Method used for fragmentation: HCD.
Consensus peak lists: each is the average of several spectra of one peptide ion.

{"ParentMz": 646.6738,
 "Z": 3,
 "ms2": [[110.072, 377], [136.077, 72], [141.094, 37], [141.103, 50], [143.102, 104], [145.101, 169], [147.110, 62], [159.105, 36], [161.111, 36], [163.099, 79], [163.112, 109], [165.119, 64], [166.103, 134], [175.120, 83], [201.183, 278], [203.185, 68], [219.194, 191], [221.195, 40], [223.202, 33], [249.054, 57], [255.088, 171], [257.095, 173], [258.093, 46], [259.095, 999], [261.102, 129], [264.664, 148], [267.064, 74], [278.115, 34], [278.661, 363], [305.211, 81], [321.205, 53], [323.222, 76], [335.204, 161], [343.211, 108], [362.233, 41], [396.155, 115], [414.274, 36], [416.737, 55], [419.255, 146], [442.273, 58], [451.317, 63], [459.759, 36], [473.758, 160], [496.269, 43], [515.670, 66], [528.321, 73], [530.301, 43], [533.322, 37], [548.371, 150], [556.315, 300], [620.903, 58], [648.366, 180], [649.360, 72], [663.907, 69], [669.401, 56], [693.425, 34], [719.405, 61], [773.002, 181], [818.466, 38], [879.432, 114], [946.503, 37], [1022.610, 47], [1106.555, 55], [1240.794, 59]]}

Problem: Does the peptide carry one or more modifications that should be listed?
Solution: Yes, list an iTRAQ 8-plex tag on the N-terminus and carbamidomethylation on C8.

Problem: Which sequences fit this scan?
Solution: [+304.2054]-GGHIYNIC[+57.0215]APAHPAR 99%

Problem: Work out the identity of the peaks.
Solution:
y1: 175.120
y3: 343.211
y6: 648.366
y7: 719.405
y8: 879.432
y10: 1106.555
b1: 362.233
b2: 419.255
b3: 556.315
b3 2+: 278.661
b4: 669.401
b4 2+: 335.204
b5 2+: 416.737
b6: 946.503
b6 2+: 473.758
b7 2+: 530.301
a3: 528.321
imm. H: 110.072
imm. Y: 136.077
tag ion: 305.211
y6 13C: 649.360